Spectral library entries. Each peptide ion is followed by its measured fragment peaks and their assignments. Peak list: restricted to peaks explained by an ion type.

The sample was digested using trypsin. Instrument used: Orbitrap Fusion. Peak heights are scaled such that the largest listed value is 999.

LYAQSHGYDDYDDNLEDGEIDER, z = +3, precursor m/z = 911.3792
136.0757|559 "immonium Y"
175.1190|196 "y1"
215.1391|36 "int. LE-CO"
225.0980|39 "int. SH"
230.0768|74 "int. DN"
231.0611|61 "int. DD"
243.1339|39 "int. LE"
245.0767|35 "int. ED"
249.1596|491 "a2"
251.1026|45 "int. YD-CO"
277.1544|260 "b2"
279.0969|62 "int. YD"
302.0982|50 "int. EDG"
304.1613|894 "y2"
345.1034|82 "int. DDN"
348.1919|54 "b3"
394.1234|74 "int. YDD"
419.1881|220 "y3"
532.2728|261 "y4"
575.7439|44 "b10++"
661.3151|88 "y5"
672.3480|31 "a6"
682.3309|44 "b6-H2O"
700.3396|68 "b6"
714.7940|50 "b12++"
718.3370|758 "y6"
757.3625|35 "b7"
772.3022|101 "b13++"
815.3515|73 "y7-H2O"
816.3392|45 "y7-NH3"
820.3189|43 "b14-H2O++"
820.8146|57 "b14-NH3++"
829.3221|103 "b14++"
833.3639|954 "y7"
885.8680|55 "b15++"
920.4230|74 "b8"
944.3958|274 "y8-H2O"
962.4064|999 "y8"
1035.4542|82 "b9"
1075.4906|202 "y9"
1150.4801|222 "b10"
1189.5328|67 "y10"
1304.5646|46 "y11"
1313.5419|64 "b11"
1419.5865|33 "y12"
1428.5677|53 "b12"
1543.5916|44 "b13"
1657.6385|38 "b14"
1658.6348|50 "b14 isotope"
Certainty: 0.99